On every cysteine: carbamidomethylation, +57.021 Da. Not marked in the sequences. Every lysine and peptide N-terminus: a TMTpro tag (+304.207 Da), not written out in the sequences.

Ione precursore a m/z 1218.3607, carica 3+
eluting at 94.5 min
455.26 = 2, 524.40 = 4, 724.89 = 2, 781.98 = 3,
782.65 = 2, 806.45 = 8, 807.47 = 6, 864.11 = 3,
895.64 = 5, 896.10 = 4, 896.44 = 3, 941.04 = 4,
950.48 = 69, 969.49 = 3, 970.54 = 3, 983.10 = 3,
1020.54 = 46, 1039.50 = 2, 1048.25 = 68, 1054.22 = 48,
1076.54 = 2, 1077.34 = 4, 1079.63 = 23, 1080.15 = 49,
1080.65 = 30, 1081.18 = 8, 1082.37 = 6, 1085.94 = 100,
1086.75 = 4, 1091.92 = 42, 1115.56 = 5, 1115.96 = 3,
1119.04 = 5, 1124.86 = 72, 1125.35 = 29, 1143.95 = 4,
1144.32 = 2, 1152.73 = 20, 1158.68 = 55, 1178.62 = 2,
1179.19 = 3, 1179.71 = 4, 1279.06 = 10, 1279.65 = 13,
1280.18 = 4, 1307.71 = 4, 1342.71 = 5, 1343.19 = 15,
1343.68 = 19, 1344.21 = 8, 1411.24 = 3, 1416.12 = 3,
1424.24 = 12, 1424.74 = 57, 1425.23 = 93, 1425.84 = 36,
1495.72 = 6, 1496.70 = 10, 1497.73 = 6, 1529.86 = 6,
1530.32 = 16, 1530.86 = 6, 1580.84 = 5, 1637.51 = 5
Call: GKDLALELNYKPTAEGAYPITLVTY (0.90)
Mods: only the fixed ones
Chemical formula: C151[13C]21H273N31[15N]6O48
Matched intensity: 18%
Bonds covered: 6 of 24
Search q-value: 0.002
Protein: Phosphate-binding protein (KY5_3809, A0A291QBG6)
Observed mass: 3652.060 Da
Cleavage: one end was not made by the enzyme
Order not fixed by the main ion series: G1-D3, L4-N9, Y10-K11, P12-E15, G16-A17, P19-Y25
Identified fragments: b18 2+ 1424.74, b11 2+ 1080.15, y10-NH3 1080.65, b17 2+ 1343.19, y12-H2O 1279.65, b15 2+ 1279.06, y7 806.45, y14 1495.72, y8 969.49, b9 2+ 781.98, b3 2+ 455.26

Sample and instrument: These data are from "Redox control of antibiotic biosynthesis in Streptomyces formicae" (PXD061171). This one is from Streptomyces formicae. Sample conditions: material: whole-cell biomass; medium: SFM agar; time: 5 days growth. Peptides were generated by digestion with trypsin. Fragment spectra were generated by CID and measured on Orbitrap Eclipse. The fragment scans are low resolution (about ±0.5 m/z).